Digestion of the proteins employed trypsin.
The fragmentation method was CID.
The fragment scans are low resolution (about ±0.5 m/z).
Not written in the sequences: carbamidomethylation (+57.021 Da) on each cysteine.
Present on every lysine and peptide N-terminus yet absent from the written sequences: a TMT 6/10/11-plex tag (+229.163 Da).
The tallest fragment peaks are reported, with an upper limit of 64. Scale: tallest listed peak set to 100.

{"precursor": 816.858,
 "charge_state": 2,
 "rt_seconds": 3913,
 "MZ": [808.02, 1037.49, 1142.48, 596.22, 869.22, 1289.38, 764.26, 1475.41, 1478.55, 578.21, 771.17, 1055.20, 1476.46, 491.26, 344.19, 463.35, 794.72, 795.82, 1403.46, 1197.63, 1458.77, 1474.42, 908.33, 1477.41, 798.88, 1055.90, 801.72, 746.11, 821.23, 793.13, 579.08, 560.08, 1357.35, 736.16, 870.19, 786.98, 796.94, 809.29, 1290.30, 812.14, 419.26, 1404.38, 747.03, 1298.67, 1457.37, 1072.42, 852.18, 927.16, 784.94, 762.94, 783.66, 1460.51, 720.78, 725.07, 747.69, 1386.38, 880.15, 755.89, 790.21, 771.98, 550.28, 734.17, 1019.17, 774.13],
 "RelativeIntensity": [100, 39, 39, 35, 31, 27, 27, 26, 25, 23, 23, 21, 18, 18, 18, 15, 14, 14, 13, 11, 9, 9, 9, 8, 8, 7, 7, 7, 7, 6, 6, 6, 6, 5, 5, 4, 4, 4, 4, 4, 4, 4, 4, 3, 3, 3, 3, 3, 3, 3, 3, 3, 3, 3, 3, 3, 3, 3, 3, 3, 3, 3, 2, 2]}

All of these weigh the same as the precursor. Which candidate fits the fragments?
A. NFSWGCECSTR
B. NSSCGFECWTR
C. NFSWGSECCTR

Choice C (NFSWGSECCTR). The b and y ions that match come to 12 for A, 4 for B and 17 for C.

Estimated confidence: very high
Labelled peaks: y4 (596.22); y6 +SE (812.14); y7 +G (869.22); y8 +W (1055.20); y9 +S (1142.48); y10 +F (1289.38); b1 +N (344.19); b2 +F (491.26); b3 +S (578.21); b4 +W (764.26); b5 +G (821.23); b6 +S (908.33); b7 +E (1037.49); b8 +C (1197.63); b9 +C (1357.35); b10 +T (1458.77); y3-NH3 (419.26); y7-NH3 (852.18); a2 (463.35); a3 (550.28); precursor-H2O++ (808.02); b3 isotope (579.08); y7 isotope (870.19); y10 isotope (1290.30)